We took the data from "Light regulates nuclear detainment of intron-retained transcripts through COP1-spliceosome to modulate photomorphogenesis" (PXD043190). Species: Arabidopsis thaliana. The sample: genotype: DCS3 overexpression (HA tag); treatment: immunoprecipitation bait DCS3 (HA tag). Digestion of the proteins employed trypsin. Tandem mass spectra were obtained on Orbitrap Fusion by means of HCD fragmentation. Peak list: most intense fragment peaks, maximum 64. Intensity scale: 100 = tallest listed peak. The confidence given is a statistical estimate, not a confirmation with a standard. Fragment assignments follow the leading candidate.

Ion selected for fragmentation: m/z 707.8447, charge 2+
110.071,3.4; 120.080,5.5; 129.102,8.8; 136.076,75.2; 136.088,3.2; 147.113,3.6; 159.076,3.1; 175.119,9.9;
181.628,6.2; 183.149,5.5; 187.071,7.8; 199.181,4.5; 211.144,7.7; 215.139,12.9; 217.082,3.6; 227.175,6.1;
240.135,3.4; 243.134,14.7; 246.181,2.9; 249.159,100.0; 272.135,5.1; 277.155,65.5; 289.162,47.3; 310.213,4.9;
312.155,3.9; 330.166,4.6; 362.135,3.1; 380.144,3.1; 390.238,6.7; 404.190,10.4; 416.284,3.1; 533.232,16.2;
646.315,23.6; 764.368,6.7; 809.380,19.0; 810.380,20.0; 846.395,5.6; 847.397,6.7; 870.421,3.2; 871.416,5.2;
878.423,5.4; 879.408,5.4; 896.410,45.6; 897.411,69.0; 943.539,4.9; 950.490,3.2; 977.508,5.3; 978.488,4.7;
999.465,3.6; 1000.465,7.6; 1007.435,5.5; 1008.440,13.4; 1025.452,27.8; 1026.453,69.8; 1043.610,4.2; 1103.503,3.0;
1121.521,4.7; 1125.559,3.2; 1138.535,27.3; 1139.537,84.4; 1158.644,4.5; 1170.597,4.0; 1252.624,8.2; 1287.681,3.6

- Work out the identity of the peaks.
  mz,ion
175.12,y1+ +R
289.16,y2+ +N
404.19,y3+ +D
533.23,y4+ +E
646.32,y5+ +I
809.38,y6+ +Y
896.41,y7+ +S
1025.45,y8+ +E
1138.54,y9+ +L
277.16,b2+ +YL
390.24,b3+ +L
272.14,y2-NH3+
1007.44,y8-H2O+
249.16,a2+
199.18,int LL-CO
215.14,int LE-CO
217.08,int ES
227.18,int LL
243.13,int LE
312.16,int LES-H2O
330.17,int LES
362.14,int ESY-H2O
380.14,int ESY
136.08,imm(Y)

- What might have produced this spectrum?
  YLLESYIEDNR
Assignment confidence: secure, 99%